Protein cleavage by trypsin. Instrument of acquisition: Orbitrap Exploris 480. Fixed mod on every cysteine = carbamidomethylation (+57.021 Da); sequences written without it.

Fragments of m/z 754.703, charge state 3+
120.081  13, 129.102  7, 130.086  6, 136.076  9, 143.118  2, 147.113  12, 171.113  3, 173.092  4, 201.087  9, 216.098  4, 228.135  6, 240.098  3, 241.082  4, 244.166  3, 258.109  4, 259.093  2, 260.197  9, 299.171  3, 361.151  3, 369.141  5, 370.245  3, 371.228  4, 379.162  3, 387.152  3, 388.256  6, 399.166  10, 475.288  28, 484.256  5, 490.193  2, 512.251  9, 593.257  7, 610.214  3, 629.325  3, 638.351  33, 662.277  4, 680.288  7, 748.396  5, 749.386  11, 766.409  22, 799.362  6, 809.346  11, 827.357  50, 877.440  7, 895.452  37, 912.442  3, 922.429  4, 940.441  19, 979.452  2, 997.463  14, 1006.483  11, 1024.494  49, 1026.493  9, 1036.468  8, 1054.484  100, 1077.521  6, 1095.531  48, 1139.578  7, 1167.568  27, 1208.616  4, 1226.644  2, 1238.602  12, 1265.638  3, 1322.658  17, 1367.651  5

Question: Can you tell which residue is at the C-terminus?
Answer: Lysine (K).

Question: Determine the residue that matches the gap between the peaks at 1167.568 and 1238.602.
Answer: The observed gap, 71.034, agrees with the residue mass of alanine (A), 71.037.

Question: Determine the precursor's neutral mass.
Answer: Neutral mass: 2261.087 Da; formula: (m/z − 1.00728) × 3.

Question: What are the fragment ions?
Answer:
y1	147.11
y2	260.20
y3	388.26
y4	475.29
y5	638.35
y6	766.41
y7	895.45
y8	1024.49
y9	1095.53
y10	1208.62
y11	1265.64
y12	1322.66
b5	593.26
b6	680.29
b7	827.36
b8	940.44
b9	997.46
b10	1054.48
b11	1167.57
b12	1238.60
b13	1367.65
y1-H2O	129.10
y1-NH3	130.09
y3-H2O	370.25
y3-NH3	371.23
y6-H2O	748.40
y6-NH3	749.39
y7-H2O	877.44
y8-H2O	1006.48
y9-H2O	1077.52
b6-H2O	662.28
b7-H2O	809.35
b8-H2O	922.43
b9-H2O	979.45
b10-H2O	1036.47
a7	799.36
a8	912.44
a10	1026.49
a11	1139.58
int IG-CO	143.12
int IG	171.11
int AE-CO	173.09
int AE	201.09
int SQ	216.10
int IGG	228.14
int EQ-H2O	240.10
int EE-H2O	241.08
int EQ	258.11
int EE	259.09
int GGLA	299.17
int QYS-H2O	361.15
int EEQ-H2O	369.14
int QYS	379.16
int EEQ	387.15
immonium F	120.08
immonium Y	136.08

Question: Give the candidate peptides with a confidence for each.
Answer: KADYDSFIGGLAEEQYSQIK
Probability correct: 99%
Also possible: nothing close

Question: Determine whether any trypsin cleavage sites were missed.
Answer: missed=1; after K1.

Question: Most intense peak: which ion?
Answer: The signal at m/z 1054.484 corresponds to b10, namely the first 10 residues (KADYDSFIGG), charge 1+.